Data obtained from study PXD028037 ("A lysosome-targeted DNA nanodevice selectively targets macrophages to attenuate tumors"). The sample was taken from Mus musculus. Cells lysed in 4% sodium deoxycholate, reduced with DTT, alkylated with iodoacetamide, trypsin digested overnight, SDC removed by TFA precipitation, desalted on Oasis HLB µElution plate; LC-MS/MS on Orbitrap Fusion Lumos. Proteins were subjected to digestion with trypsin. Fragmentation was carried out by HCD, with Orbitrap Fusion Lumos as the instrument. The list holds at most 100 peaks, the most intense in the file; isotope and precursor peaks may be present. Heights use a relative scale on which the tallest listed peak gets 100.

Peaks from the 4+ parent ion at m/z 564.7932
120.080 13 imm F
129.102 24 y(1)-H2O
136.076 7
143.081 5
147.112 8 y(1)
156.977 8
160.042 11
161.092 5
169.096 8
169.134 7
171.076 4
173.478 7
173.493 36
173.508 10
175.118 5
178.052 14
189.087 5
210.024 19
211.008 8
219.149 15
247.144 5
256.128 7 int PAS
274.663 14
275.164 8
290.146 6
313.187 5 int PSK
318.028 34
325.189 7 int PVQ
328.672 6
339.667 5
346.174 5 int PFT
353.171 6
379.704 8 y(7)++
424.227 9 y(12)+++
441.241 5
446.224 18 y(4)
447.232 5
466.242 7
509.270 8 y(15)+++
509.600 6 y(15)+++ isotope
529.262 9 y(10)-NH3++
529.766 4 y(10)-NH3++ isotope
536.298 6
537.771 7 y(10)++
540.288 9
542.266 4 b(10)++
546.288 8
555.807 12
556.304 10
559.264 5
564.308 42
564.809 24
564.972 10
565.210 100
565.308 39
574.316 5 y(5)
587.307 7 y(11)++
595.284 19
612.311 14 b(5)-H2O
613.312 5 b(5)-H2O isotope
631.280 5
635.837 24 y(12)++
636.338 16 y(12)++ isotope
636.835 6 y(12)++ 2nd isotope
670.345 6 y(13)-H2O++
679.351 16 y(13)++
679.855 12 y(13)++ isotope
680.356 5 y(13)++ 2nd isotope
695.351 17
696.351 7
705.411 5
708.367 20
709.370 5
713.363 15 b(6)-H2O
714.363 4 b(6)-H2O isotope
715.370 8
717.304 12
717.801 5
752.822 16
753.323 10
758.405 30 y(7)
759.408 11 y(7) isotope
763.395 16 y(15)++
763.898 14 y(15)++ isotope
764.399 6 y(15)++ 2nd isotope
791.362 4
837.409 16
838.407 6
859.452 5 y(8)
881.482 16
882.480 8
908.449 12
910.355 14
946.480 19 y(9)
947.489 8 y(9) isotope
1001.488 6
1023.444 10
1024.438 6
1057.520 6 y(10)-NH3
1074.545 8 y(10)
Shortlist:
1. EQKPFTPASPVQSTPSKPSDK	0.99
Modifications: none
Molecular formula: C99H158N26O34
Theoretical neutral mass: 2255.1434 Da
Error: +0.1 ppm
Intensity explained: 34%
Protein match: Calpastatin (Cast, P51125)
Protein positions: 211-231
Protein's organism: Mus musculus
Stretches of unproven order: E1-T6, P7-A8, P15-S16, P18-D20
Probably mixed in: QAKEEAQAEIEQYR, 3+, precursor 564.94. Ions: 175.12 y(1), 466.24 y(3), 595.28 y(4), 708.37 y(5), 837.41 y(6), 908.45 y(7)